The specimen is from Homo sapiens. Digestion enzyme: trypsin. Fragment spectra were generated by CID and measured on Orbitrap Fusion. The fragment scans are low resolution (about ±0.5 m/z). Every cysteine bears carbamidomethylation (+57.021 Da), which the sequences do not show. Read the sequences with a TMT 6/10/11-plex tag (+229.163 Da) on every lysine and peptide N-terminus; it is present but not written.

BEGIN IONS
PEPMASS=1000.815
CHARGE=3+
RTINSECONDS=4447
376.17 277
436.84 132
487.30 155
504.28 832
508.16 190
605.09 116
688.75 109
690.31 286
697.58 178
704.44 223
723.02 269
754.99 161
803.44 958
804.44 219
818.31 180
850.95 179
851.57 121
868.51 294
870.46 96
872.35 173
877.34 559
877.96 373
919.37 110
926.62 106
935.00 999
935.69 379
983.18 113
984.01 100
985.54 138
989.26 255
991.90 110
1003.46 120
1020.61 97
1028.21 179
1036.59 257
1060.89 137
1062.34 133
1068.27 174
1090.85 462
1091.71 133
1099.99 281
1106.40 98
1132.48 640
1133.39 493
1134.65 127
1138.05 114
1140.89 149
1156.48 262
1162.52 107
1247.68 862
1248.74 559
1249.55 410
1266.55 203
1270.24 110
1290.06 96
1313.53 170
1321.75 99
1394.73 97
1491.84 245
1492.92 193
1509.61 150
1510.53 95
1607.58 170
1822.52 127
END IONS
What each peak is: {"376.17": "y1", "504.28": "y2", "690.31": "y3", "818.31": "y5", "1036.59": "y6", "1266.55": "y8", "1394.73": "y9", "1509.61": "y10", "877.34": "y12++", "935.00": "y13++", "1099.99": "y16++", "508.16": "b2", "605.09": "b3", "704.44": "b4", "803.44": "b5", "1003.46": "b7", "1132.48": "b8", "1247.68": "b9", "1491.84": "b11", "983.18": "b15++", "1156.48": "b18++", "1313.53": "b20++", "487.30": "y2-NH3", "872.35": "b6-H2O", "985.54": "b7-H2O", "804.44": "b5 isotope", "1133.39": "b8 isotope", "1248.74": "b9 isotope", "1492.92": "b11 isotope", "1510.53": "y10 isotope"}
Matches:
1. DYPVVSIEDPFDQDDW(diox)GAWQK [probable]
Modified residues: dioxidation on W16
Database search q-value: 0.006
Protein match: Alpha-enolase (ENO1, P06733)
Organism: Homo sapiens
Observed mass: 2999.423 Da
Residues whose order the peaks leave open: D1-Y2, S6-I7, P10-F11, G17-A18